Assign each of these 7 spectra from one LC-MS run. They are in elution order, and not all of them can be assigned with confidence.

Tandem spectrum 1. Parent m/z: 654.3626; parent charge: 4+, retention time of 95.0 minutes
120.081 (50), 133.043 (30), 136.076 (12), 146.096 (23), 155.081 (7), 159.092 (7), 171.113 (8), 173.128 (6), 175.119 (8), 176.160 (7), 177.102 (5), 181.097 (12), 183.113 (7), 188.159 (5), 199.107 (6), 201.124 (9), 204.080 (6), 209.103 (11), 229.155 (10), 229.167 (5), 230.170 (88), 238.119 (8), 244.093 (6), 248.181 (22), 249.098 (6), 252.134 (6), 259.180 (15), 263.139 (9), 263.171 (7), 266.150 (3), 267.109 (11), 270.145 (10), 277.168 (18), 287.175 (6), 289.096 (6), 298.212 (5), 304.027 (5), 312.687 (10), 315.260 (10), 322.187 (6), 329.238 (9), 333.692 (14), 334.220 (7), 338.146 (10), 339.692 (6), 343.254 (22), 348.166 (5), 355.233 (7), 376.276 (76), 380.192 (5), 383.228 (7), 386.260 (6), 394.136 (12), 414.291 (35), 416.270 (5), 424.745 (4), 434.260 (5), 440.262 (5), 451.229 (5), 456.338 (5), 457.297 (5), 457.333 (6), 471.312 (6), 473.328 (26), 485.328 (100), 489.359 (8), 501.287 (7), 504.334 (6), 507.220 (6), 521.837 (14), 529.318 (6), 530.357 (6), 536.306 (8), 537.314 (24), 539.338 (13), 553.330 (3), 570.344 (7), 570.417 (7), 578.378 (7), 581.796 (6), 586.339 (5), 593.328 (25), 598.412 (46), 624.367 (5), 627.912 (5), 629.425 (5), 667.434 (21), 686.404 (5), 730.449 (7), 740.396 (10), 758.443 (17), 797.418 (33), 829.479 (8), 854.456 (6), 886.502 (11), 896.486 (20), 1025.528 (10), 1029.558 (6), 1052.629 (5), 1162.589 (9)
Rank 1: (+229.16)-IAAIC(+57.02)AGPTALLAHEVGFGC(+57.02)K(+229.16), secure
Mass error: +1.4 ppm; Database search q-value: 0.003; Peptide ends: one end was not made by the enzyme
Explained peaks:
485.328  b3
230.170  tag ion
376.276  y1
120.081  F immonium
598.412  b4
414.291  b2
797.418  y5
133.043  C(cam) immonium
593.328  y3
343.254  b1
896.486  y6
758.443  b5
886.502  b7
315.260  a1
1025.528  y7
338.146  internal-AHE
740.396  y4
270.145  internal-PTA
1162.589  y8
829.479  b6
536.306  y2
383.228  internal-PTAL
730.449  a5
570.417  a4
457.333  a3
581.796  y8 2+
322.187  internal-LAH
252.134  internal-PTA-H2O
289.096  internal-C(+57.02)AG
451.229  internal-LAHE
298.212  internal-ALL

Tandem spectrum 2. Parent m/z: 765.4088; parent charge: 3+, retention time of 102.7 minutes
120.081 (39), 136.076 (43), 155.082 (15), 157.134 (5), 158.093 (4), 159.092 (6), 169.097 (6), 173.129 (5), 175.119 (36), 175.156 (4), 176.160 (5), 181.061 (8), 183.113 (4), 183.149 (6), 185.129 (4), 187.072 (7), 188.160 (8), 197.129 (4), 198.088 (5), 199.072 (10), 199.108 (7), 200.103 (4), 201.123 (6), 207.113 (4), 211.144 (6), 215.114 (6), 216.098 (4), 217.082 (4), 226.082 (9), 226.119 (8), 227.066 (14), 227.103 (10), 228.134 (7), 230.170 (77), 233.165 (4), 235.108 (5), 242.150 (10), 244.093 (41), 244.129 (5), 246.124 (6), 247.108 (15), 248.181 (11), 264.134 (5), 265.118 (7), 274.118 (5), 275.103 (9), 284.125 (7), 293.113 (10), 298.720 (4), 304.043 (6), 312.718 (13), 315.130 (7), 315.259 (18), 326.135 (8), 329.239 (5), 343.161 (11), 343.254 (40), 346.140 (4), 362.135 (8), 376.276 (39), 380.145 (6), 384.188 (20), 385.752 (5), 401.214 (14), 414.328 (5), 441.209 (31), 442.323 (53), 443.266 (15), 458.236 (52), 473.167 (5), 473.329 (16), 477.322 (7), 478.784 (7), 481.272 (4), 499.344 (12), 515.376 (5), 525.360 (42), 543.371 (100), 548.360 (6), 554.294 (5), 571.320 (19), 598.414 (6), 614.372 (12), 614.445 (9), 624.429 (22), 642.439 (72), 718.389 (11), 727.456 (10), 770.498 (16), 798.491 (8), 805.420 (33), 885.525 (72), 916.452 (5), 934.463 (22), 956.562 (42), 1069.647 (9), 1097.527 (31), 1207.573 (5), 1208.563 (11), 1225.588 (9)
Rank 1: (+229.16)-IVTVQDALQYESFIGPER, secure
Mass error: -4.8 ppm; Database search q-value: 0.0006; Peptide ends: one end was not made by the enzyme
Explained peaks:
543.371  b3
230.170  tag ion
642.439  b4
885.525  b6
442.323  b2
458.236  y4
136.076  Y immonium
525.360  b3-H2O
956.562  b7
244.093  internal-QD
343.254  b1
120.081  F immonium
175.119  y1
805.420  y7
441.209  y4-NH3
1097.527  y9
934.463  y8
624.429  b4-H2O
384.188  y3-NH3
571.320  y5
315.259  a1
770.498  b5
155.082  internal-GP
401.214  y3
718.389  y6
343.161  internal-VQD
1208.563  y10-NH3
293.113  internal-YE
199.072  internal-ES-H2O
227.103  internal-PE
242.150  internal-LQ
614.445  a4
1225.588  y10
1069.647  b8
275.103  internal-YE-H2O
362.135  internal-YES-H2O
228.134  internal-VQ
284.125  internal-GPE
199.108  internal-PE-CO
187.072  internal-DA
265.118  internal-YE-CO
315.130  internal-QDA
380.145  internal-YES
201.123  internal-VT
1207.573  y10-H2O
554.294  y5-NH3
515.376  a3
157.134  internal-AL-CO
414.328  a2
173.129  internal-VT-CO
235.108  internal-SF
916.452  y8-H2O
185.129  internal-AL
183.113  internal-VT-H2O
216.098  internal-QD-CO
207.113  internal-SF-CO
158.093  y1-NH3
217.082  internal-ES

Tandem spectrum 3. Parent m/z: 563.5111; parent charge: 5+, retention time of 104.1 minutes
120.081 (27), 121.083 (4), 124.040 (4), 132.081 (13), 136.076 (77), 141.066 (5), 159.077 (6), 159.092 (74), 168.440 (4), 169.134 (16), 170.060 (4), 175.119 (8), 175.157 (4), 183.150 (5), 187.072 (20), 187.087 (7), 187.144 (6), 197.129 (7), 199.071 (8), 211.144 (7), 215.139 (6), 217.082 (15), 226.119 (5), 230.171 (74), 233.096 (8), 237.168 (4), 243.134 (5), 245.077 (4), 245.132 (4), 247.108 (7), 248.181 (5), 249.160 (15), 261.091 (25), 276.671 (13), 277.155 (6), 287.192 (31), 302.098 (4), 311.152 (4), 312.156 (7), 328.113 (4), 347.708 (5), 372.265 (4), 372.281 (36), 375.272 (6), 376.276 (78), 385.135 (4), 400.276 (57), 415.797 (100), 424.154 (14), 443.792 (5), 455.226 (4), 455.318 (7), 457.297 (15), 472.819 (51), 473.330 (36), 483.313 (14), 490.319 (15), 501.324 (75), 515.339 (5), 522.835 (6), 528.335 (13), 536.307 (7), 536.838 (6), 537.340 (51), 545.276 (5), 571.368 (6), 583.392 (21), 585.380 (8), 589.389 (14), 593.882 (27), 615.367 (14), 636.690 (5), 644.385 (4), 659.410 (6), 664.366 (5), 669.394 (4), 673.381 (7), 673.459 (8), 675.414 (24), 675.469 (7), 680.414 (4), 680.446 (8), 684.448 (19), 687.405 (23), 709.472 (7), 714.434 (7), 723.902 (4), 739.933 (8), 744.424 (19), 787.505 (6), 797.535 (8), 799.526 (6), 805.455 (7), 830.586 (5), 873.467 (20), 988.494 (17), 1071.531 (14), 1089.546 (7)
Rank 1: (+229.16)-GITWGEDTLMEYLENPK(+229.16)K(+229.16) selected as M+2, probable
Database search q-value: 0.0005
Explained peaks:
415.797  y3 2+
376.276  y1
136.076  Y immonium
501.324  b3
230.171  tag ion
159.092  W immonium
400.276  b2
472.819  y4 2+
537.340  y5 2+
473.330  a3
372.281  a2
287.192  b1
593.882  y6 2+
261.091  internal-ME
675.414  y7 2+
687.405  b4
187.072  internal-GE
873.467  b6
744.424  b5
988.494  b7
249.160  internal-YL-CO
217.082  internal-DT
424.154  internal-MEY
1071.531  b8-H2O
483.313  b3-H2O
528.335  y5-H2O 2+
739.933  y8 2+
199.071  internal-DT-H2O
233.096  internal-ME-CO
197.129  internal-IT-H2O
1089.546  b8
805.455  y9 2+
455.318  internal-PK(+229.16)
187.144  internal-IT-CO
277.155  internal-YL
159.077  internal-GE-CO
215.139  internal-IT
659.410  a4
830.586  y3
243.134  internal-LE
669.394  b4-H2O
245.132  internal-LM
245.077  internal-ED
302.098  internal-GED

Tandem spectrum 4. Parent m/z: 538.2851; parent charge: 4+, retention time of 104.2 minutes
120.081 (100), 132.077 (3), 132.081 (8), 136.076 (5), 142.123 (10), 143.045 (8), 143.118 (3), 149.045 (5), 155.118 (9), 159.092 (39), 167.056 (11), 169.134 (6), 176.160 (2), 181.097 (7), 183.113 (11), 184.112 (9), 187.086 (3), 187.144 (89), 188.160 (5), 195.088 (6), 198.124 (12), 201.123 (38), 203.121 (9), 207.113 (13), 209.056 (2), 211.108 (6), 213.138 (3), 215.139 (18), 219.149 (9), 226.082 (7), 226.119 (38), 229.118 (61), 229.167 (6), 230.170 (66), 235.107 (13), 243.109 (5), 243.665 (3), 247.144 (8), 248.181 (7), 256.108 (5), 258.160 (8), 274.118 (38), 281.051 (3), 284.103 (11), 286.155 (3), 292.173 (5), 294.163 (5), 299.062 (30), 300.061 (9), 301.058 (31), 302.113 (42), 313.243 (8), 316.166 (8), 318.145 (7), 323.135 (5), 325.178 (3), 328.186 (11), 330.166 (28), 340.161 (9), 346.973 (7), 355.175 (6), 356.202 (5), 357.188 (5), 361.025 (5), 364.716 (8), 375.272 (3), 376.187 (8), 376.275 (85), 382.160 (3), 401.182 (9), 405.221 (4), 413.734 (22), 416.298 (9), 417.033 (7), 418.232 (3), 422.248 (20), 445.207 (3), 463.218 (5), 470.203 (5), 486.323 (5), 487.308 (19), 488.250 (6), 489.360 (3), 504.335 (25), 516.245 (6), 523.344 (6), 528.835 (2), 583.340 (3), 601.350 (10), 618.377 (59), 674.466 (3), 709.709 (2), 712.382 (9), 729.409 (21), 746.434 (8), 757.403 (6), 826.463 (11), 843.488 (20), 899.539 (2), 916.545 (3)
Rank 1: TIDWVSFVEVMPQNQK(+229.16), secure
Mass error: +1.5 ppm; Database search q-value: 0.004
Explained peaks:
120.081  F immonium
187.144  a2
376.275  y1
230.170  tag ion
229.118  internal-ID
618.377  y3
302.113  internal-DW
159.092  W immonium
226.119  internal-PQ
274.118  internal-DW-CO
201.123  internal-ID-CO
330.166  b3
504.335  y2
413.734  y5-NH3 2+
729.409  y4-NH3
422.248  y5 2+
843.488  y5
487.308  y2-NH3
215.139  b2
235.107  internal-SF
207.113  internal-SF-CO
198.124  internal-PQ-CO
328.186  internal-VEV
826.463  y5-NH3
601.350  y3-NH3
219.149  internal-FV-CO
340.161  internal-PQN
401.182  internal-DWV
376.187  internal-FVE
247.144  internal-FV
258.160  internal-WV-CO
746.434  y4
516.245  b4
488.250  a4
243.109  internal-QN
486.323  y2-H2O
463.218  internal-SFVE
286.155  internal-WV

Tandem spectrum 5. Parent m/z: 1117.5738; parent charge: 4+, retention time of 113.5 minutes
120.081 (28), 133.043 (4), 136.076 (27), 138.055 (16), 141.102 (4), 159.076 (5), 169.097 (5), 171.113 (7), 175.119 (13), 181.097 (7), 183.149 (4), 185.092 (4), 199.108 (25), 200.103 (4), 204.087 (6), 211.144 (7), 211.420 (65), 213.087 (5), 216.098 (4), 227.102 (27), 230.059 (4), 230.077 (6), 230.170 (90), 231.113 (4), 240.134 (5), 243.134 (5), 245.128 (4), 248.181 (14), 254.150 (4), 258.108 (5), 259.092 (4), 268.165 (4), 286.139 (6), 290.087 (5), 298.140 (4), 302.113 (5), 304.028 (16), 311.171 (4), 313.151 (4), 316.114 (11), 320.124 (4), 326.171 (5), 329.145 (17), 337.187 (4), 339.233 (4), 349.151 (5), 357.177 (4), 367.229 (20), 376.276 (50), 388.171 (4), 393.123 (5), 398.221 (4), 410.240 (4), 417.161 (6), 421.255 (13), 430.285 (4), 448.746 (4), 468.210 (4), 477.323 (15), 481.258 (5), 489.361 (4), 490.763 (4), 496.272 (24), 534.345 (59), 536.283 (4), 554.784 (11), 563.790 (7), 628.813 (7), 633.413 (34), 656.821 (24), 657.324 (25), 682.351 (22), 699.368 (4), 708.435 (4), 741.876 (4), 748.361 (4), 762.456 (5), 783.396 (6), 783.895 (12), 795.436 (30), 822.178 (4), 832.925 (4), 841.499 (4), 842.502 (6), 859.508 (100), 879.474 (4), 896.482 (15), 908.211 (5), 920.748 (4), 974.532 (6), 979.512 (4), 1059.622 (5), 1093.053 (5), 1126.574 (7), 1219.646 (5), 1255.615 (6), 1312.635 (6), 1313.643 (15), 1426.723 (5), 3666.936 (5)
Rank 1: (+229.16)-HEWITTEEGIGTVGISNFAQEALGDVVYC(+57.02)SLPEVGTK(+229.16) selected as M+2, probable
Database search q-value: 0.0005
Explained peaks:
859.508  y6
230.170  tag ion
534.345  y3
376.276  y1
633.413  y4
795.436  b4
120.081  F immonium
227.102  internal-PE
136.076  Y immonium
657.324  b9 2+ isotope
199.108  internal-PE-CO
656.821  b9 2+
496.272  b2
682.351  b3
367.229  b1
329.145  internal-AQE
896.482  b5
1313.643  b9 isotope
477.323  y2
421.255  y6-H2O 2+
783.895  b12-H2O 2+ isotope
554.784  b7-H2O 2+
316.114  internal-EEG
171.113  internal-GI
563.790  b7 2+
211.144  internal-LP
1126.574  b7
286.139  internal-LGD
1312.635  b9
1255.615  b8
783.396  b12-H2O 2+
842.502  y6-H2O isotope
417.161  internal-TEEG
159.076  internal-GT
1219.646  y9
258.108  internal-QE
1059.622  y8
762.456  y5
326.171  internal-PEV
349.151  internal-SNF
841.499  y6-H2O
133.043  C(cam) immonium
979.512  b6-H2O
357.177  internal-EGIG
832.925  b13-H2O 2+
398.221  b4 2+
448.746  b5 2+
339.233  a1
200.103  internal-AQ
741.876  b11 2+
259.092  internal-EE
183.149  internal-LP-CO

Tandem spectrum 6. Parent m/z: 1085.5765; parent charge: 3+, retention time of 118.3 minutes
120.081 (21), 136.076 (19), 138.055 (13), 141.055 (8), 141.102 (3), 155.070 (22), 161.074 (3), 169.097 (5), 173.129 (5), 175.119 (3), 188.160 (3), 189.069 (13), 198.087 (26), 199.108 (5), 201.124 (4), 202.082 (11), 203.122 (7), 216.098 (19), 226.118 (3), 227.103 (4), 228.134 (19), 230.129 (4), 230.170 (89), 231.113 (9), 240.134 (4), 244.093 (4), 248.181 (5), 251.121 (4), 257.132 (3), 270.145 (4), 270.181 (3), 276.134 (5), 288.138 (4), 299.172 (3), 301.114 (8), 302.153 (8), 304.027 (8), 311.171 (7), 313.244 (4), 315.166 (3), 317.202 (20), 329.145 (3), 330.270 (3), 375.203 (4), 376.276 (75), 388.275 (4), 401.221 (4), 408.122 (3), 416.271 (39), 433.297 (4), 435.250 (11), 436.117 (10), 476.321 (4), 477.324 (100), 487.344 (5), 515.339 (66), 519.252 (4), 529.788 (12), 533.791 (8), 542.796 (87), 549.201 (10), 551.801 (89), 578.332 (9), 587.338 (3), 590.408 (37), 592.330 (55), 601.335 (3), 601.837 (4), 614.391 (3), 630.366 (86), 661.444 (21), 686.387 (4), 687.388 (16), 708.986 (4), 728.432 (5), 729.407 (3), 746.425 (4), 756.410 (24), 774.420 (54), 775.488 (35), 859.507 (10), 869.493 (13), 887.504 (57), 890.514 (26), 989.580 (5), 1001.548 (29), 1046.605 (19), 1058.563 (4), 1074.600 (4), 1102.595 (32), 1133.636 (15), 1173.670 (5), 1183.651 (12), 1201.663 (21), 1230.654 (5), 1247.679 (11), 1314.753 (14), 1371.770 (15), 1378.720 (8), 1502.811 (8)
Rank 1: (+229.16)-SVVN(+0.98)GSINTVLGMVQFMNSGVDNAITK(+229.16), secure
Mass error: -0.5 ppm; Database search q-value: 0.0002
Explained peaks:
477.324  y2
230.170  tag ion
630.366  b4
376.276  y1
515.339  b3
887.504  b7
774.420  b6
416.271  b2
590.408  y3
775.488  y5
1102.595  b9
1001.548  b8
890.514  y6
198.087  internal-NT-H2O
756.410  b6-H2O
120.081  F immonium
661.444  y4
1201.663  b10
317.202  b1
1046.605  y8
228.134  internal-IN
216.098  internal-NT
687.388  b5
1371.770  b12
1133.636  y9
1314.753  b11
869.493  b7-H2O
189.069  internal-GM
1183.651  b10-H2O
1247.679  y10
202.082  internal-NS
859.507  a7
301.114  internal-DNA
1502.811  b13
302.153  internal-LGM
1378.720  y11
487.344  a3
276.134  internal-QF
1230.654  y10-NH3
989.580  y7
173.129  internal-SI-CO
1173.670  a10
388.275  a2
288.138  internal-GMV
201.124  internal-SI
1074.600  a9
375.203  internal-VQF
746.425  a6
401.221  internal-VLGM
161.074  internal-GM-CO
329.145  internal-VDN
299.172  internal-NAI
270.181  internal-VLG
315.166  internal-SIN

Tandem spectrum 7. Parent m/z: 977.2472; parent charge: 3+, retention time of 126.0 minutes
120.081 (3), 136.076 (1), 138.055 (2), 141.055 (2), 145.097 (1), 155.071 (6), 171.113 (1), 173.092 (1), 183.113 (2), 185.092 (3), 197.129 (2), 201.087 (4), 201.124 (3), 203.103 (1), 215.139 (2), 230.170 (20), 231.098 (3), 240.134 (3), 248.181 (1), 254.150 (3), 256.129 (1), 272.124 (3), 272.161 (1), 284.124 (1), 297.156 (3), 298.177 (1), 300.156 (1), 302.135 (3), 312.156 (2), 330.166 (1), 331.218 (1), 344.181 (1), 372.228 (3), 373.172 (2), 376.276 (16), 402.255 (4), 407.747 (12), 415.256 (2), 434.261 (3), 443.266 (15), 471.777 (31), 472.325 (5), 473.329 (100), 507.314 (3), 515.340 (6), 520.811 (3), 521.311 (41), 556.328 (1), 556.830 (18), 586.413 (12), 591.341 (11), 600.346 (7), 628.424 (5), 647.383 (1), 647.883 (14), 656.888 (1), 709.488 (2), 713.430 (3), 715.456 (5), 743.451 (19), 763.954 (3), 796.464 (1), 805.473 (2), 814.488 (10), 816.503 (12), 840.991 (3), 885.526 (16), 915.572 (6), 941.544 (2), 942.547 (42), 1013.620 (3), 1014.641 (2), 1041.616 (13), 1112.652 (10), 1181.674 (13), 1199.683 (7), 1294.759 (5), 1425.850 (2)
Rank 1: (+229.16)-MK(+229.16)GWGWLALLLGVLLGTAWARR selected as M+3, uncertain
Explained peaks:
647.883  y12-H2O 2+
1181.674  y11-H2O
591.341  y11-H2O 2+
1199.683  y11
600.346  y11 2+
1294.759  y12-H2O
402.255  y3
713.430  y13 2+
1425.850  y13
331.218  y2
656.888  y12 2+

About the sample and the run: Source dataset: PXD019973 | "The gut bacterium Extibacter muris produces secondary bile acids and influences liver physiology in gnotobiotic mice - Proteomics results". The sample was obtained from Mus musculus. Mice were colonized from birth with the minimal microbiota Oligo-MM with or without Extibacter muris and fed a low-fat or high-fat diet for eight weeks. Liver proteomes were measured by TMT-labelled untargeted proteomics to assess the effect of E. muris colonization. enzyme=trypsin. Run on Q Exactive HF.